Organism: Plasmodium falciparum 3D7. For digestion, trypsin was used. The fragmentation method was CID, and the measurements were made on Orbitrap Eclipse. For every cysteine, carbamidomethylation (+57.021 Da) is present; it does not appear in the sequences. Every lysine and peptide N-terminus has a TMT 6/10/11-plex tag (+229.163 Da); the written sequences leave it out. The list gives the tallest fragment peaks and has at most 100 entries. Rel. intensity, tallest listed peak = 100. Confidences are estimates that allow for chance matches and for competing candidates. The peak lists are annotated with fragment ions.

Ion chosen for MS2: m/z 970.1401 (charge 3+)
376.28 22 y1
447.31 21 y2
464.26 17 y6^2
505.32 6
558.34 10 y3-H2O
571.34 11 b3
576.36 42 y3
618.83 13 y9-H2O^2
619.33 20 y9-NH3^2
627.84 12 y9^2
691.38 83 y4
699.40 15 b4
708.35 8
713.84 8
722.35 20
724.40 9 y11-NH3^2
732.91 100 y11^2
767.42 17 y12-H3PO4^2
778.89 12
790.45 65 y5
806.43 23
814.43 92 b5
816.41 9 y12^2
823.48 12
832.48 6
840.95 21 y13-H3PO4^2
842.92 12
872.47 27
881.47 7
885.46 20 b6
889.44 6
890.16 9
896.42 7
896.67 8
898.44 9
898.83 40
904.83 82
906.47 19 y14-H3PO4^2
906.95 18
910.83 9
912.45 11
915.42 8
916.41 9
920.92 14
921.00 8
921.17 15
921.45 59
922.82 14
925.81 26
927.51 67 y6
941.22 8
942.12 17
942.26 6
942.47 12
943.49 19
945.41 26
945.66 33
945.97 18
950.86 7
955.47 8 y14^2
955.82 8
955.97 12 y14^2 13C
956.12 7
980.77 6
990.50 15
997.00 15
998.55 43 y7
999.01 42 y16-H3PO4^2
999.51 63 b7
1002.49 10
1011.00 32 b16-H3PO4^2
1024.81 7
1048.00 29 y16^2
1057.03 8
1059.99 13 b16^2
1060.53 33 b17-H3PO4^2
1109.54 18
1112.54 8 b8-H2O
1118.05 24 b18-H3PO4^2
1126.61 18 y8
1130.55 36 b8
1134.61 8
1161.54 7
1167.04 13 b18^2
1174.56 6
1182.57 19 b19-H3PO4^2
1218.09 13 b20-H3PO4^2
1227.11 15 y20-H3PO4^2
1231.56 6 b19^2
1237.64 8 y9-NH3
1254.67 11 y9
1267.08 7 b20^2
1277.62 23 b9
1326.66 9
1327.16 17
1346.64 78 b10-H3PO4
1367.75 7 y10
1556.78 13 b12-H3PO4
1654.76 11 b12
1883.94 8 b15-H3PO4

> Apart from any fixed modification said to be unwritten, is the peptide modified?
Yes. Modification list: phosphorylation on S10.

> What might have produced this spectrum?
QNVQDANMFS[Phospho]PIQQAHVDEAK, probability 0.99

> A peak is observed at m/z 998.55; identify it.
The signal at m/z 998.55 corresponds to y7, namely the last 7 residues (AHVDEAK), charge 1+.

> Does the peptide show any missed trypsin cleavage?
None were missed.

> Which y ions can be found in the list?
y1, y2, y3, y4, y5, y6, y7, y8, y9, y10, y11, y12, y14 and y16.